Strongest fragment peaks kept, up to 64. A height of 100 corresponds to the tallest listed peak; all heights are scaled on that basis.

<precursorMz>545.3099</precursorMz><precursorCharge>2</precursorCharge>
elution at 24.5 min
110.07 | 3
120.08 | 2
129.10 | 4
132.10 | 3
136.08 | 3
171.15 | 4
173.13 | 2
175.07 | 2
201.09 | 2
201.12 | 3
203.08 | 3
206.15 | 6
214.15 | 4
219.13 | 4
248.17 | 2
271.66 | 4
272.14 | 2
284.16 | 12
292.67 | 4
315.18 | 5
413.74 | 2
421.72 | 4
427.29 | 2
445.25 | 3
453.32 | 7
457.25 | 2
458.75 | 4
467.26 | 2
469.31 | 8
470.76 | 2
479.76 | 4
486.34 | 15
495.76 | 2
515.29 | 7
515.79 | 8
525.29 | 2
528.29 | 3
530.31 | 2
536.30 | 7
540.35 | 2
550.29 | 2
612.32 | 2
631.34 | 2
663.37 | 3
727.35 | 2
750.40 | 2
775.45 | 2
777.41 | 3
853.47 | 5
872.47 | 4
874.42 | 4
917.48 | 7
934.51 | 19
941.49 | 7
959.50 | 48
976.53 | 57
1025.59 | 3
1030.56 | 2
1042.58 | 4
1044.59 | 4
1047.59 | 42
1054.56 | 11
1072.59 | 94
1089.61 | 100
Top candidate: RRRDISSSL 0.90
Chemical formula: C43H80N18O15
Bond coverage: 6 of 8
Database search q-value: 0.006
Precursor neutral mass: 1088.605 Da
Order not fixed by the main ion series: I5-S7
Peak identities:
110.07 | 3 = ?
120.08 | 2 = ?
129.10 | 4 = ?
132.10 | 3 = y1
136.08 | 3 = ?
171.15 | 4 = ?
173.13 | 2 = ?
175.07 | 2 = ?
201.09 | 2 = ?
201.12 | 3 = y2-18
203.08 | 3 = ?
206.15 | 6 = ?
214.15 | 4 = ?
219.13 | 4 = y2
248.17 | 2 = ?
271.66 | 4 = ?
272.14 | 2 = ?
284.16 | 12 = b4-17^2+
292.67 | 4 = b4^2+
315.18 | 5 = ?
413.74 | 2 = ?
421.72 | 4 = ?
427.29 | 2 = ?
445.25 | 3 = ?
453.32 | 7 = ?
457.25 | 2 = ?
458.75 | 4 = ?
467.26 | 2 = y8^2+
469.31 | 8 = b3
470.76 | 2 = b8-18^2+
479.76 | 4 = b8^2+
486.34 | 15 = ?
495.76 | 2 = ?
515.29 | 7 = ?
515.79 | 8 = ?
525.29 | 2 = ?
528.29 | 3 = ?
530.31 | 2 = ?
536.30 | 7 = prec-18^2+
540.35 | 2 = ?
550.29 | 2 = ?
612.32 | 2 = ?
631.34 | 2 = ?
663.37 | 3 = ?
727.35 | 2 = ?
750.40 | 2 = ?
775.45 | 2 = ?
777.41 | 3 = y7
853.47 | 5 = b7-18
872.47 | 4 = ?
874.42 | 4 = ?
917.48 | 7 = ?
934.51 | 19 = ?
941.49 | 7 = b8-17
959.50 | 48 = ?
976.53 | 57 = ?
1025.59 | 3 = ?
1030.56 | 2 = ?
1042.58 | 4 = ?
1044.59 | 4 = ?
1047.59 | 42 = ?
1054.56 | 11 = ?
1072.59 | 94 = ?
1089.61 | 100 = prec

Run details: Sample from Homo sapiens. Recorded for this sample: material: lung tumor tissue; clinical group: non-small cell lung carcinoma; extract: MHC class I immunoprecipitation (W6/32), eluted peptides. Digestion enzyme: none used. Source instrument: orbitrap.